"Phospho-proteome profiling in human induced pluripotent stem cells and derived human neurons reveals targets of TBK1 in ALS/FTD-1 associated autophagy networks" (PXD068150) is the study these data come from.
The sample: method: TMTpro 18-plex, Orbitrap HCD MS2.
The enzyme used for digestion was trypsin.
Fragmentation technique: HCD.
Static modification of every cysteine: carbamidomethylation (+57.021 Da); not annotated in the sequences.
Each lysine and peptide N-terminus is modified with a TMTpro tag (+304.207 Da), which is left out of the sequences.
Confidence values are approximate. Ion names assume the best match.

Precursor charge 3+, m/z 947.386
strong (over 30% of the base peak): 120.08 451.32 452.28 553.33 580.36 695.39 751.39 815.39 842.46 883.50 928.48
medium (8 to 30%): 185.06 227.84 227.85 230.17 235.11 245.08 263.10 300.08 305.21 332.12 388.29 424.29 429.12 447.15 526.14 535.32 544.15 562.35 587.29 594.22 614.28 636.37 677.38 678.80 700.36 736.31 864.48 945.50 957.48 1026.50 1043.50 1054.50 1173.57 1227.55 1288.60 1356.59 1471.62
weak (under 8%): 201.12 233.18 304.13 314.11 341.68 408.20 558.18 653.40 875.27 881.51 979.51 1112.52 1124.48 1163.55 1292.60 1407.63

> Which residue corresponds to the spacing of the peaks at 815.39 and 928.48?
The residue matching the gap of 113.09 is leucine or isoleucine (L/I), residue mass 113.08.

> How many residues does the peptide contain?
Its length is 17 residues.

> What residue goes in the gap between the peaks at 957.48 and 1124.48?
Taking the difference yields 167.00, in agreement with serine (S) with phosphorylation, residue mass 167.00.

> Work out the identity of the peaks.
* 451.32 = y1
* 580.36 = y2
* 695.39 = y3
* 842.46 = y4
* 957.48 = y5
* 1124.48 = y6
* 452.28 = b1
* 553.33 = b2
* 700.36 = b3
* 815.39 = b4
* 928.48 = b5
* 1043.50 = b6
* 562.35 = y2-H2O
* 677.38 = y3-H2O
* 1026.50 = y6-H3PO4
* 1173.57 = y7-H3PO4
* 587.29 = y7-H3PO4^2
* 1288.60 = y8-H3PO4
* 535.32 = b2-H2O
* 636.37 = b3-CH4SO
* 751.39 = b4-CH4SO
* 864.48 = b5-CH4SO
* 979.51 = b6-CH4SO
* 1112.52 = b7-H3PO4
* 1227.55 = b8-H3PO4
* 1356.59 = b9-H3PO4
* 1471.62 = b10-H3PO4
* 424.29 = a1
* 235.11 = internal DF-CO
* 245.08 = internal DE
* 263.10 = internal DF
* 120.08 = Imm-F
* 305.21 = tag ion

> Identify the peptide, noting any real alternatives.
FTM[Oxidation]DLDS[Phospho]DEDFS[Phospho]DFDEK - 0.99

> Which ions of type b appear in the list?
b1, b2, b3, b4, b5 and b6.

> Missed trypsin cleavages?
No missed sites.